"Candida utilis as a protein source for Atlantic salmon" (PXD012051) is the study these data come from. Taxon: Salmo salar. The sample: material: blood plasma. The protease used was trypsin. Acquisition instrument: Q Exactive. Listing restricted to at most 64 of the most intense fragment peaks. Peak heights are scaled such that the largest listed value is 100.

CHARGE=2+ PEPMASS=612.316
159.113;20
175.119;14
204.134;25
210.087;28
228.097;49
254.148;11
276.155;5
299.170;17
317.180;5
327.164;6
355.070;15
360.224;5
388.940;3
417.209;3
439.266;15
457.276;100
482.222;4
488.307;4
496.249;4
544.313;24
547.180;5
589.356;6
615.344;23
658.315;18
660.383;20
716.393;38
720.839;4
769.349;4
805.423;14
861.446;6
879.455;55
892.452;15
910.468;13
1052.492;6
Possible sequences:
* ASSVYTASPGVGK - 99%
Chemical formula: C53H86N14O19
Theoretical neutral mass: 1222.6194 Da
Share of listed intensity explained: 61%
Taxon: Salmo salar
Neutral mass: 1222.617 Da
Residues whose order the peaks leave open: A1-V4, G10-V11, G12-K13
Labelled peaks:
y2 204.134
b3-H2O 228.097
internal PGV 254.148
y7-H2O(2+) 299.170
b4-H2O 327.164
y4 360.224
y5 457.276
y6 544.313
y7 615.344
y8 716.393
y9-H2O 861.446
y9 879.455